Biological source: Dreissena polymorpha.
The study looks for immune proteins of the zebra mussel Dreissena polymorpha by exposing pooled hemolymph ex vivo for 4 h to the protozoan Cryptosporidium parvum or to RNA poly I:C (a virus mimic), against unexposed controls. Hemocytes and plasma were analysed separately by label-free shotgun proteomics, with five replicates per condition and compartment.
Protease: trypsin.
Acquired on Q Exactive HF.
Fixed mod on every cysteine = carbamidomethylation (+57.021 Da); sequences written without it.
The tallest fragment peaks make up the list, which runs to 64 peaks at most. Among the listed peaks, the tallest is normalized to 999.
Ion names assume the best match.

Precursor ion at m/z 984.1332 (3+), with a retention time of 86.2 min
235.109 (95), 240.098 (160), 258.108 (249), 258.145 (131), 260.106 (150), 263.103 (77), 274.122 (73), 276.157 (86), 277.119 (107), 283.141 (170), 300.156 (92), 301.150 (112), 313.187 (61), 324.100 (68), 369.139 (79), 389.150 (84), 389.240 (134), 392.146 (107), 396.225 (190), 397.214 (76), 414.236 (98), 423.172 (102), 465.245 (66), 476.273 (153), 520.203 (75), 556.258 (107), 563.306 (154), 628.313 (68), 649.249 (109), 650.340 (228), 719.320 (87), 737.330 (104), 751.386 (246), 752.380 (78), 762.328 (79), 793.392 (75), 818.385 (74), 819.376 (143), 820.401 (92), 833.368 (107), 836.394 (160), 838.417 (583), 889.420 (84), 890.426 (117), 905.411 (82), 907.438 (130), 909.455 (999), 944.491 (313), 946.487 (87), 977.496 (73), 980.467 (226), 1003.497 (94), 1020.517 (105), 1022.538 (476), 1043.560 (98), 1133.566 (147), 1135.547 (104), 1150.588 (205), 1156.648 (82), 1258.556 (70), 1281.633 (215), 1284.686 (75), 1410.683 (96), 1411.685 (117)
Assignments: none
Best hit: no reliable match
Observed mass: 2949.378 Da